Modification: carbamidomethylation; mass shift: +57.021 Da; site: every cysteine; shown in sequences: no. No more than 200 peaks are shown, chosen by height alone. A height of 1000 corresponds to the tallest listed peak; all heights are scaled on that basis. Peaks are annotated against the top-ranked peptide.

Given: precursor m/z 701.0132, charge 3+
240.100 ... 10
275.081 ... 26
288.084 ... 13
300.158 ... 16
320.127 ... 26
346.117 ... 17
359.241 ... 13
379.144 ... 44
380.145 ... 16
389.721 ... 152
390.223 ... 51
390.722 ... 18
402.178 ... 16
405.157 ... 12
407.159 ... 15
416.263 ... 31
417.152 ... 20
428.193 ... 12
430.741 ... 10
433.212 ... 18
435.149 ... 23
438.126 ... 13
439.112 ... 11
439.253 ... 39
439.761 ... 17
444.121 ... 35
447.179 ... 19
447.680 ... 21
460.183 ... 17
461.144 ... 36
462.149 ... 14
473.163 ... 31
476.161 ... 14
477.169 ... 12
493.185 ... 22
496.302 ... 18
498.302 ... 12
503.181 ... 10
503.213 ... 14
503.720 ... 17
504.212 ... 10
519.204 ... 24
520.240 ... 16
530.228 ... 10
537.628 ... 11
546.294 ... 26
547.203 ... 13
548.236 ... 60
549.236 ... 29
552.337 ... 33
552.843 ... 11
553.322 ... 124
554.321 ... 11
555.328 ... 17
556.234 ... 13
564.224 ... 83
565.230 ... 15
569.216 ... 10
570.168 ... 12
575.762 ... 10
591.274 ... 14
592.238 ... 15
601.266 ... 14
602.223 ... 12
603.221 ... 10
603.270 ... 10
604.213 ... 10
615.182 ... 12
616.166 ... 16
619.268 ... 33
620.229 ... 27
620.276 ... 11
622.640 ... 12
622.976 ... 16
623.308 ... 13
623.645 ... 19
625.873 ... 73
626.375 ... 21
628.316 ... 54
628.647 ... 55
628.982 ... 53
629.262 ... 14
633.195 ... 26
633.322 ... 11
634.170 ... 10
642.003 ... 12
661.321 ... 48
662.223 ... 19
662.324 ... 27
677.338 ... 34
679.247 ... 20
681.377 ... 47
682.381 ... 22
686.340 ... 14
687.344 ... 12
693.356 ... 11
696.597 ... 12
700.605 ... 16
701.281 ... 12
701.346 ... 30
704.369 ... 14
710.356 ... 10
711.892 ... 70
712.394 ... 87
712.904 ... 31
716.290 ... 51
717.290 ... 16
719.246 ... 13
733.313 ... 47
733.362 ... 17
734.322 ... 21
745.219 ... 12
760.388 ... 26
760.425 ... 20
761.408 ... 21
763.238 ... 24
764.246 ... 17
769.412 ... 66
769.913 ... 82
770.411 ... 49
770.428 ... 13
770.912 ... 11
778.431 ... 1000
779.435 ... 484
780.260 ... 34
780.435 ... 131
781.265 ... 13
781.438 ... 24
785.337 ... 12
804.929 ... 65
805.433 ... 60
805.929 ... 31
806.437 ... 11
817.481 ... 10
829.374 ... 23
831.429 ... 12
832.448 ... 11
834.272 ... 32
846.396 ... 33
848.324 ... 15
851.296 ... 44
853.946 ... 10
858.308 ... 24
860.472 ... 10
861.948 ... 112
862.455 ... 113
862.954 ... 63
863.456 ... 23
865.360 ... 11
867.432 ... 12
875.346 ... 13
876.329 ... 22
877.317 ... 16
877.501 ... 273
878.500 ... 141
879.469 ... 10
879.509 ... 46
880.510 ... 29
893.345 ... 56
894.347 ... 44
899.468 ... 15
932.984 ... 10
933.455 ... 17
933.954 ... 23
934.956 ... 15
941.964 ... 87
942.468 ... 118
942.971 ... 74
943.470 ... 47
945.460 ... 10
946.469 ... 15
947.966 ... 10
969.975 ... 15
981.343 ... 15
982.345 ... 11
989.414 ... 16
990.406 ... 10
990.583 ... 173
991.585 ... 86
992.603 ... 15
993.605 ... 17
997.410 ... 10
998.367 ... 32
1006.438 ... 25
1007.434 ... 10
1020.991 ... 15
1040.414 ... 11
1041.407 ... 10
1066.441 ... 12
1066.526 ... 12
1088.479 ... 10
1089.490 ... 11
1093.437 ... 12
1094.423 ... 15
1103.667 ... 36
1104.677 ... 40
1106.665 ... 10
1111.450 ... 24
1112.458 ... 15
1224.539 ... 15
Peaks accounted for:
  359.24 y3 +ALR
  416.26 y4 +G
  553.32 y5 +H
  681.38 y6 +Q
  778.43 y7 +P
  389.72 y7++
  877.50 y8 +V
  439.25 y8++
  990.58 y9 +I
  1103.67 y10 +L
  552.34 y10++
  625.87 y11++ +F
  711.89 y13++ +GD
  769.41 y14++ +D
  804.93 y15++ +A
  861.95 y16++ +N
  941.96 y17++ +C
  628.32 y17+++
  677.34 y18+++ +F
  379.14 b3 +AFC
  493.19 b4 +N
  564.22 b5 +A
  679.25 b6 +D
  851.30 b8 +GD
  998.37 b9 +F
  1111.45 b10 +L
  1224.54 b11 +I
  761.41 y7-NH3
  860.47 y8-NH3
  430.74 y8-NH3++
  933.46 y17-NH3++
  476.16 b4-NH3
  547.20 b5-NH3
  662.22 b6-NH3
  719.25 b7-NH3
  834.27 b8-NH3
  981.34 b9-NH3
  1093.44 b10-H2O
  1094.42 b10-NH3
  275.08 internal-CN
  288.08 internal-DGD
  320.13 internal-GDF
  346.12 internal-CNA
  435.15 internal-DGDF
  461.14 internal-CNAD
  380.15 b3 iso1
  390.22 y7++ iso1
  390.72 y7++ iso2
  462.15 internal-CNAD iso1
  552.84 y10++ iso1
  554.32 y5 iso1
  565.23 b5 iso1
  626.38 y11++ iso1
  628.65 y17+++ iso1
  628.98 y17+++ iso2
  682.38 y6 iso1
  712.39 y13++ iso1
  769.91 y14++ iso1
  770.41 y14++ iso2
  770.91 y14++ iso3
  779.44 y7 iso1
  780.44 y7 iso2
  781.44 y7 iso3
  805.43 y15++ iso1
  805.93 y15++ iso2
  806.44 y15++ iso3
  862.46 y16++ iso1
  862.95 y16++ iso2
  863.46 y16++ iso3
  878.50 y8 iso1
  879.51 y8 iso2
  880.51 y8 iso3
  933.95 y17-NH3++ iso1
  942.47 y17++ iso1
  942.97 y17++ iso2
  943.47 y17++ iso3
  982.35 b9-NH3 iso1
  991.59 y9 iso1
  1104.68 y10 iso1
  1112.46 b10 iso1
Sequence: AFCNADGDFLIVPQHGALR (0.99)
Mass error: -1.6 ppm | Explained intensity: 71% | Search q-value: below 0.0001 | Measured neutral mass: 2100.018 Da | Order not fixed by the main ion series: G7-D8, A17-R19

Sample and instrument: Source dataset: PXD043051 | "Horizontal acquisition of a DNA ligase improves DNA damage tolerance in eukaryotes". In terms of species, the sample is from Adineta vaga. Experimental condition: material: whole animal soluble protein extract. Proteins were subjected to digestion with trypsin. Recorded on timsTOF Pro.